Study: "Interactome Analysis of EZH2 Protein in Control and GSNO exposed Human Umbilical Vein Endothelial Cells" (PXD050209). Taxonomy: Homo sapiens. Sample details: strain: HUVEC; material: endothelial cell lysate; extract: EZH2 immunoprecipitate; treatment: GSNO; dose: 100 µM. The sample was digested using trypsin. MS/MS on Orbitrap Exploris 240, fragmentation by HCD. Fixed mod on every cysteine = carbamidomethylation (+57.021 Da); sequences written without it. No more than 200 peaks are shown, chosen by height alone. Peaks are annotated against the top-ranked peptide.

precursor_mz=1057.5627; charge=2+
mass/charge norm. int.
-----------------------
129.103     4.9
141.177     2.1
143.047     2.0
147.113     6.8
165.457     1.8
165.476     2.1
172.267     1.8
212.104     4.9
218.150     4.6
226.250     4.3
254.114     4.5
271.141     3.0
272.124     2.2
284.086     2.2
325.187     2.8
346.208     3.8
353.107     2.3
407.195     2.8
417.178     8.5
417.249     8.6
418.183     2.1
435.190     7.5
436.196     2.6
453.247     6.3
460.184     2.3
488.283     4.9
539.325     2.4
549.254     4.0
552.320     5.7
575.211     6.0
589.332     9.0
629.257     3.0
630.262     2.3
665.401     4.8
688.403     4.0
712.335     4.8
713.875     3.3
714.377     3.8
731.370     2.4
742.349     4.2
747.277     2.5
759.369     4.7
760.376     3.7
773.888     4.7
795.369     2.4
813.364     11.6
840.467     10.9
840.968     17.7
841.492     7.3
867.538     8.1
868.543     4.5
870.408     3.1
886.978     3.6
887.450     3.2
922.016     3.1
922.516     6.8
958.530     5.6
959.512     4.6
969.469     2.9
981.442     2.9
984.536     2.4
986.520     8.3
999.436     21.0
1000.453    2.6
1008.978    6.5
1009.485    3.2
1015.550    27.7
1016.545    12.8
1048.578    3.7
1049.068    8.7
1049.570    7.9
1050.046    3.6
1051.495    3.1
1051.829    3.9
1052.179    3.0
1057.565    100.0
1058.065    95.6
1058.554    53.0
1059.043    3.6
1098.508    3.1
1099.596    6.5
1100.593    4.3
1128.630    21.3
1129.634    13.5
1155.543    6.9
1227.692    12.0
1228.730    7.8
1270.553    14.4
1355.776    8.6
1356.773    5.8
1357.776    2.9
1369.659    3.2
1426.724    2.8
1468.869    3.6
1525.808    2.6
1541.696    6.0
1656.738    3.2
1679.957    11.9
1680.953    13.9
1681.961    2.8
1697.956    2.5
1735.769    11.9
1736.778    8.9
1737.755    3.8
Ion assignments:
147.113  y1
218.150  y2
346.208  y3
417.249  y4
488.283  y5
589.332  y6
688.403  y7
958.530  y10
1015.550  y11
1128.630  y12
1227.692  y13
1355.776  y14
1468.869  y15
1679.957  y17
840.467  y17++
922.016  y18++
272.124  b2
435.190  b3
759.369  b6
1099.596  b9
1426.724  b13
713.875  b13++
1525.808  b14
129.103  y1-H2O
254.114  b2-H2O
417.178  b3-H2O
629.257  b5-NH3
742.349  b6-NH3
870.408  b7-NH3
969.469  b8-NH3
407.195  a3
731.370  a6
1048.578  precursor-H2O++
1049.068  precursor-NH3++
1057.565  precursor++
212.104  PN internal
271.141  GNV internal
325.187  PNL internal
453.247  PNLQ internal
665.401  PNLQVI internal
418.183  b3-H2O 13C
436.196  b3 13C
630.262  b5-NH3 13C
714.377  b13++ 13C
760.376  b6 13C
840.968  y17++ 13C
922.516  y18++ 13C
1016.545  y11 13C
1049.570  precursor-NH3++ 13C
1058.065  precursor++ 13C
1100.593  b9 13C
1129.634  y12 13C
1356.773  y14 13C
1357.776  y14 13C2
1680.953  y17 13C
1681.961  y17 13C2
Match: [Formyl]-DKYPNLQVIGGNVVTAAQAK
Reliability: 70%
Other possibilities: DK[Formyl]YPNLQVIGGNVVTAAQAK (confidence 15%)
From protein: Inosine-5'-monophosphate dehydrogenase 2 (IMPDH2, P12268)
Position in protein: 292-311
Observed mass: 2113.111 Da